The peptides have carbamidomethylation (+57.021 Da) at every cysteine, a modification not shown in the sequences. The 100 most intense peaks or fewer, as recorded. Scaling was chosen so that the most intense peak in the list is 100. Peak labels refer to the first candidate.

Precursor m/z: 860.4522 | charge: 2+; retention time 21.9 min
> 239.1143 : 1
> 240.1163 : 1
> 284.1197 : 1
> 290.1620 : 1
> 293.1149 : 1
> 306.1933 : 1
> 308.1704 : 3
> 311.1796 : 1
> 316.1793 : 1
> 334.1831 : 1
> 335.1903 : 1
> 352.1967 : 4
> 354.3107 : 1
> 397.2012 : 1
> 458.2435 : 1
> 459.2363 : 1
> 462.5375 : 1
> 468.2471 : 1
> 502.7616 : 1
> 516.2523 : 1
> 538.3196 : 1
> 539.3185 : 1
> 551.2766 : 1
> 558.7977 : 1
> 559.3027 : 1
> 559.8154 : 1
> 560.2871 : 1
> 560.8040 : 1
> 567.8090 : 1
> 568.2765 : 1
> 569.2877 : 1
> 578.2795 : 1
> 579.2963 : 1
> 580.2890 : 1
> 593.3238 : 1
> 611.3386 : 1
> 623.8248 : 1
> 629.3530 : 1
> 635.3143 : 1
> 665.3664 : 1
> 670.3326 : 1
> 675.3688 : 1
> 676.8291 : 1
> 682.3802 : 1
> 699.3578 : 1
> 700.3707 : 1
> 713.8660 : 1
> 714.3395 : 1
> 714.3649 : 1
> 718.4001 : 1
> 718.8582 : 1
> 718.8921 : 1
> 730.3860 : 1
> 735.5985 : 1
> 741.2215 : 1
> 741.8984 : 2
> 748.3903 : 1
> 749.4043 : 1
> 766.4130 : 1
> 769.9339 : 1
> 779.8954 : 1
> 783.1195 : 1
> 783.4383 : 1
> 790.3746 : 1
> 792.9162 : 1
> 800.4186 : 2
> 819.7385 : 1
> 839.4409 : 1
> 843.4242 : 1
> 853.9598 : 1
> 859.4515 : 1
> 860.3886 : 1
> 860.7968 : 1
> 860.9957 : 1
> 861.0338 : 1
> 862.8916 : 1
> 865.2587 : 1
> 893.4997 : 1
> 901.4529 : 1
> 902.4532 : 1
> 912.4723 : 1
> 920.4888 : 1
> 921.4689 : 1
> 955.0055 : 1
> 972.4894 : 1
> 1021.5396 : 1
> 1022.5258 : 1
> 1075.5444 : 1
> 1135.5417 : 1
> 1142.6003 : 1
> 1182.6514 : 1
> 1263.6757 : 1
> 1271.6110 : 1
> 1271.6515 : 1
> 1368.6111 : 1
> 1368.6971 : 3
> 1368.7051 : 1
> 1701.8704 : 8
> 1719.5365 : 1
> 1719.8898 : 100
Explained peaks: 699.3578 (y5), 800.4186 (y6), 901.4529 (y7), 972.4894 (y8), 1142.6003 (y10), 1271.6515 (y11), 1368.7051 (y12), 239.1143 (b2), 352.1967 (b3), 635.3143 (b6), 748.3903 (b7), 920.4888 (b9), 1021.5396 (b10), 567.8090 (b11^2), 1263.6757 (b12), 713.8660 (b13^2), 568.2765 (y4-H2O), 334.1831 (b3-H2O), 560.2871 (b5-H2O), 730.3860 (b7-H2O), 558.7977 (b11-H2O^2), 1719.8898 (precursor), 559.3027 (b11-H2O^2 isotope), 714.3649 (b13^2 isotope), 902.4532 (y7 isotope)
Rank 1: HTLPEGLATTLEYFK
Certainty: 90%
Other candidates: none close
Chemical formula: C80H122N18O24 | Theoretical neutral mass: 1718.8879 Da | Mass error: +1.1 ppm | Explained intensity: 71% | Bonds covered: 12 of 14 | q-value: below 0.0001 | Source protein: NAD-dependent epimerase/dehydratase (Amuc_0029, B2UL87) | Position in protein: 289-303 | Species: Akkermansia muciniphila | Neutral mass: 1718.890 Da

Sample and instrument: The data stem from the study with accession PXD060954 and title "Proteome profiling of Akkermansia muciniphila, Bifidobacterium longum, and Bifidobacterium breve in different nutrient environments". organism=Akkermansia muciniphila ATCC BAA-835. Conditions of this sample: strain: ATCC BAA-835; treatment: monoculture; medium: BHI base medium; material: cell pellet; time: 24 h. Enzymatic digestion was performed using trypsin. The instrument used was timsTOF Pro.